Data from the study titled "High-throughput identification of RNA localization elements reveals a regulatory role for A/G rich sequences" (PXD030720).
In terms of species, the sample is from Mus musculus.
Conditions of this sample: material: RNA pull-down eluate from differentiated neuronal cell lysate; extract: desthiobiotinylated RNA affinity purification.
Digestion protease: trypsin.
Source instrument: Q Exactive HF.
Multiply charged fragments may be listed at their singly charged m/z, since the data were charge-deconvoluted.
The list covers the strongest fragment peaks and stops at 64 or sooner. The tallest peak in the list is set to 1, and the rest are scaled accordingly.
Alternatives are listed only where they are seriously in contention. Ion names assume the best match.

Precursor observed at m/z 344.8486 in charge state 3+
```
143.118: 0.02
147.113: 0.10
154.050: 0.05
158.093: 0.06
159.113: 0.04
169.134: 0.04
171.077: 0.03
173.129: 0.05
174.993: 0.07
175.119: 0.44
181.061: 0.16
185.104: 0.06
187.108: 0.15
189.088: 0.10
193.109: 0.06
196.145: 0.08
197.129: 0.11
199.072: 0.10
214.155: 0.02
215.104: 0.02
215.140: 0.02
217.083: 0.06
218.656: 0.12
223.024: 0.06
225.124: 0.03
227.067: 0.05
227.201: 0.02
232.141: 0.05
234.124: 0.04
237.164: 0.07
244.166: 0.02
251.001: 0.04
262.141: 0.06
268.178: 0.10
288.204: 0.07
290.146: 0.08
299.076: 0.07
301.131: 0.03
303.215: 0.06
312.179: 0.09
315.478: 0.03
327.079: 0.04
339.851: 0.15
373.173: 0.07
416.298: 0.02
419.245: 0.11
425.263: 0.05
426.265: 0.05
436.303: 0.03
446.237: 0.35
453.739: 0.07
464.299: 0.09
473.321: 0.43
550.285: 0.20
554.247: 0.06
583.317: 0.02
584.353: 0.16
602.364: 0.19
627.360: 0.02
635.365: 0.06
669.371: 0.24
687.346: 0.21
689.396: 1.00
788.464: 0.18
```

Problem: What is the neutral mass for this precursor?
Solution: That works out to 1031.524 Da: (m/z − 1.00728) × 3.

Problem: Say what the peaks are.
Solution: {"y1-NH3": 158.093, "internal VS-CO": 159.113, "y1": 175.119, "internal VS": 187.108, "internal DV": 215.104, "a2": 217.083, "b2-H2O": 227.067, "y4^2": 237.164, "y2": 303.215, "internal VSEG": 373.173, "y3": 416.298, "y4": 473.321, "y5-H2O": 584.353, "y5": 602.364, "y6": 689.396, "y7": 788.464}

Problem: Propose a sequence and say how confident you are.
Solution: EDVSEGLKR
Posterior probability: 99%

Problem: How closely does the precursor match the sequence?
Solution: Theoretical m/z 344.8489; mass error -0.7 ppm.

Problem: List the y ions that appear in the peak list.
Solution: y1, y2, y3, y4, y5, y6 and y7.